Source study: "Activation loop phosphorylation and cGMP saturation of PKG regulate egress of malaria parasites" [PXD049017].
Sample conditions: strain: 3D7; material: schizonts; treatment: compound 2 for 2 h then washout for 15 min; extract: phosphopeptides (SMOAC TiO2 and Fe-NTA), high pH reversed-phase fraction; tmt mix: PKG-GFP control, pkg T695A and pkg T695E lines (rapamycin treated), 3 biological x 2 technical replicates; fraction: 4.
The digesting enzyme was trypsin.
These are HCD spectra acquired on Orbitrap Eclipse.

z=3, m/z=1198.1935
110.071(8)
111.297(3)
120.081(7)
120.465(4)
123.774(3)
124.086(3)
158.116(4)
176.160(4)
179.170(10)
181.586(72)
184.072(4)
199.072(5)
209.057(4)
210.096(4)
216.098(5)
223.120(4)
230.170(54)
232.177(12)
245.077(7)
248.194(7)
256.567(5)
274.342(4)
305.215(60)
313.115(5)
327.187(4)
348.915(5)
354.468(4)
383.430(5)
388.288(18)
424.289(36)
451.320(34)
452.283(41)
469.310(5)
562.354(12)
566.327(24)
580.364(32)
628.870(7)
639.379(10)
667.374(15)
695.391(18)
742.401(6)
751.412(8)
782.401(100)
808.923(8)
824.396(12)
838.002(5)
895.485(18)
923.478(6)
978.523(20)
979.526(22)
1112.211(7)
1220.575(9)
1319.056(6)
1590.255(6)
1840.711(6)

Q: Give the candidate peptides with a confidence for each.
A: (+304.21)-FNTDLT(+79.97)ES(+79.97)DM(+15.99)DEVDEDEK(+304.21)DEK(+304.21) (firm, 99%)

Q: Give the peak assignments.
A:
ion	m/z
b(4)	782.401
intact tag	305.215
b(1)	452.283
a(1)	424.289
y(1)	451.320
y(2)	580.364
b(2)	566.327
b(6)-H3PO4 13C	979.526
b(6)-H3PO4	978.523
b(5)	895.485
y(3)	695.391
b(3)	667.374
y(2)-H2O	562.354
a(3)	639.379
imm F	120.081
y(5)²⁺	628.870
int DE	245.077
int NT	216.098